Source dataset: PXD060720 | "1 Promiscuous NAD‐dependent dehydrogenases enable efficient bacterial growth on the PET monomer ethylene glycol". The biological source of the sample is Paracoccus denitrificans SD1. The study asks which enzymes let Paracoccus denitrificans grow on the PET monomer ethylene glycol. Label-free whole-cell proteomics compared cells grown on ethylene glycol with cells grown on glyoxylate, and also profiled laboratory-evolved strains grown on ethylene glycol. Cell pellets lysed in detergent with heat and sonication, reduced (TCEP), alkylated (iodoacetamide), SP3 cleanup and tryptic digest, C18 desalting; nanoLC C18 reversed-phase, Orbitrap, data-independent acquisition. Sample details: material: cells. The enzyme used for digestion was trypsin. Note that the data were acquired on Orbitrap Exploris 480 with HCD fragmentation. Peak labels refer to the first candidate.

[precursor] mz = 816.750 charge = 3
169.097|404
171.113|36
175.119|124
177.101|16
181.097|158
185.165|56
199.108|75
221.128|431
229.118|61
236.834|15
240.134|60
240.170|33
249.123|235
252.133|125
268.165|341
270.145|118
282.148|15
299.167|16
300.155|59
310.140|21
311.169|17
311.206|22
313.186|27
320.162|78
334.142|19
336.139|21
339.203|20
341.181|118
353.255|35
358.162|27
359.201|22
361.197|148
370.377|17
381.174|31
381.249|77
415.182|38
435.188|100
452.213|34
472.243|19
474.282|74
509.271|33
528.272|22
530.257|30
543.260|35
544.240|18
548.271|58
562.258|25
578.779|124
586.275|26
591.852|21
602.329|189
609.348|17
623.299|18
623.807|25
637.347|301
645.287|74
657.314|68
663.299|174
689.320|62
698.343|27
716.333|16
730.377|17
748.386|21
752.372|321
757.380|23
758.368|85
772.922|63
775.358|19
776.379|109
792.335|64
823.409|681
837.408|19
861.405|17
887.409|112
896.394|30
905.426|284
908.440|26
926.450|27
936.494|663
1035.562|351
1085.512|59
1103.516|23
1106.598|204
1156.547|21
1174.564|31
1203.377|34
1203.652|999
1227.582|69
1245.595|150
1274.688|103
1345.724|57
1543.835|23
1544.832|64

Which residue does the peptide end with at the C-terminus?
Arginine, R.

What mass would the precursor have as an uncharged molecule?
2447.228 Da, found by subtracting 1.00728 from the m/z and multiplying the difference by 3.

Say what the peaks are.
175.119 y1 | 361.197 y2 | 474.282 y3 | 637.347 y4 | 752.372 y5 | 823.409 y6 | 936.494 y7 | 1035.562 y8 | 1106.598 y9 | 1203.652 y10 | 602.329 y10++ | 1274.688 y11 | 1345.724 y12 | 1543.835 y14 | 249.123 b2 | 320.162 b3 | 435.188 b4 | 548.271 b5 | 663.299 b6 | 776.379 b7 | 905.426 b8 | 1103.516 b10 | 1174.564 b11 | 1245.595 b12 | 530.257 b5-H2O | 645.287 b6-H2O | 758.368 b7-H2O | 887.409 b8-H2O | 1085.512 b10-H2O | 1156.547 b11-H2O | 1227.582 b12-H2O | 221.128 a2 | 748.386 a7 | 169.097 int. AP | 171.113 int. AV | 181.097 int. PT-H2O | 199.108 int. PT | 229.118 int. DL | 240.134 int. AAP | 252.133 int. PTA-H2O | 268.165 int. PAV | 270.145 int. PTA | 300.155 int. ADL | 311.169 int. AAPA | 334.142 int. FAD | 339.203 int. APAV | 341.181 int. PTAA | 358.162 int. DIE | 381.249 int. PAVI | 415.182 int. ADLD | 509.271 int. PTAAPA

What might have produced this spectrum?
TFADLDIEPTAAPAVIADYLWR
Confidence in the match: 99%

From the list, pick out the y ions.
y1, y2, y3, y4, y5, y6, y7, y8, y9, y10, y11, y12 and y14.

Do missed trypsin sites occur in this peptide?
No missed sites.

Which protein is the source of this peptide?
NAD-dependent epimerase/dehydratase (Pden_0492, A1AZB0), residues 289 to 310.

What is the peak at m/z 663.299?
The ion b6 gives the peak at m/z 663.299; it corresponds to the first 6 residues (TFADLD), charge 1+.